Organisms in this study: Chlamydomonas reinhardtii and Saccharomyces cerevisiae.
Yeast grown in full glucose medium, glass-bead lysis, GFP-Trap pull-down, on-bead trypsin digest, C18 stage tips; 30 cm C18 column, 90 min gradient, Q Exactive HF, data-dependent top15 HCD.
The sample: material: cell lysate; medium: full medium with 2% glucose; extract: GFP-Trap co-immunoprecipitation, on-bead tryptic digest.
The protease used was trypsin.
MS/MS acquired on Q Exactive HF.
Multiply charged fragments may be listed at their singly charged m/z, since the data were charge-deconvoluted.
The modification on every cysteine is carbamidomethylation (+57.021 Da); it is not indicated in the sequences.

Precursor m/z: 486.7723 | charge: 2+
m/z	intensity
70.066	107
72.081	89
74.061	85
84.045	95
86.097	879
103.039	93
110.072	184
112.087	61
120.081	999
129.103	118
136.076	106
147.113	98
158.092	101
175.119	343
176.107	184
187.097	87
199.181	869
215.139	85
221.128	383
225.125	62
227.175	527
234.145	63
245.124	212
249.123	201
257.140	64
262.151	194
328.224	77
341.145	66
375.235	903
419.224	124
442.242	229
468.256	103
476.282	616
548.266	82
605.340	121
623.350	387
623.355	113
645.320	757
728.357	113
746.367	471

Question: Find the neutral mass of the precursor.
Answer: Using (m/z − 1.00728) × 2, the mass is 971.530 Da.

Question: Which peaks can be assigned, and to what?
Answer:
* 147.113 = y_1 +K
* 234.145 = y_2 +S
* 419.224 = y_4 +NA
* 548.266 = y_5 +E
* 645.320 = y_6 +P
* 746.367 = y_7 +T
* 227.175 = b_2 +LL
* 328.224 = b_3 +T
* 129.103 = y_1-H2O
* 728.357 = y_7-H2O
* 199.181 = a_2
* 341.145 = int PEN
* 70.066 = Imm-P
* 74.061 = Imm-T
* 84.045 = Imm-E-H2O
* 86.097 = Imm-L/I

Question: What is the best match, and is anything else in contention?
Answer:
#1 LLTPENASK | 0.99